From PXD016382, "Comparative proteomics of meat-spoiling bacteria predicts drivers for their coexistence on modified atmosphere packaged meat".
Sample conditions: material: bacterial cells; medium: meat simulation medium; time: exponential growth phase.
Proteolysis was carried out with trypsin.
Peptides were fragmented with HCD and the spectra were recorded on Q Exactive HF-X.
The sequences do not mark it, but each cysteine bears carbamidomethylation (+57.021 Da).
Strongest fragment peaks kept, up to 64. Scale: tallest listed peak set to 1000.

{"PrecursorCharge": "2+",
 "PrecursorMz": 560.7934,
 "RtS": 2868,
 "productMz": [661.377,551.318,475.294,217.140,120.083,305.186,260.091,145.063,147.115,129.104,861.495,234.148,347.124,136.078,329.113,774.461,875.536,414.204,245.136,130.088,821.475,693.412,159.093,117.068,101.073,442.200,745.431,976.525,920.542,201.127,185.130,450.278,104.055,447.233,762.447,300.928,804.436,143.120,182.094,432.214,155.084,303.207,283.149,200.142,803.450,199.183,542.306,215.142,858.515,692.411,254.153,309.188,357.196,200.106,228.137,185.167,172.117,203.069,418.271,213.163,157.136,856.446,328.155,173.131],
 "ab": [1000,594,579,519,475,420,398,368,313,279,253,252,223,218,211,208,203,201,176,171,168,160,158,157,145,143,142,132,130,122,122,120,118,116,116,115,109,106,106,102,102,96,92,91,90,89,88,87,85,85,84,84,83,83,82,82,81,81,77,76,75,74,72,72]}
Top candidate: SGDSLWGIASK, confident
Formula: C49H77N13O17; Calculated mass: 1119.5560 Da; Precursor error: +14.5 ppm; Share of listed intensity explained: 51%; Neutral mass: 1119.572 Da; Order taken from the database: S1-G2
Marked peaks: 117.068 = a_2 | 129.104 = y_1-H2O | 130.088 = y_1-NH3 | 145.063 = b_2 | 147.115 = y_1 | 157.136 = int IA-CO | 159.093 = imm(W) | 173.131 = int SL-CO | 185.130 = int IA | 201.127 = int SL | 203.069 = int DS | 234.148 = y_2 | 260.091 = b_3 | 305.186 = y_3 | 329.113 = b_4-H2O | 347.124 = b_4 | 357.196 = int LWG | 418.271 = y_4 | 442.200 = b_5-H2O | 475.294 = y_5 | 661.377 = y_6 | 774.461 = y_7 | 861.495 = y_8 | 976.525 = y_9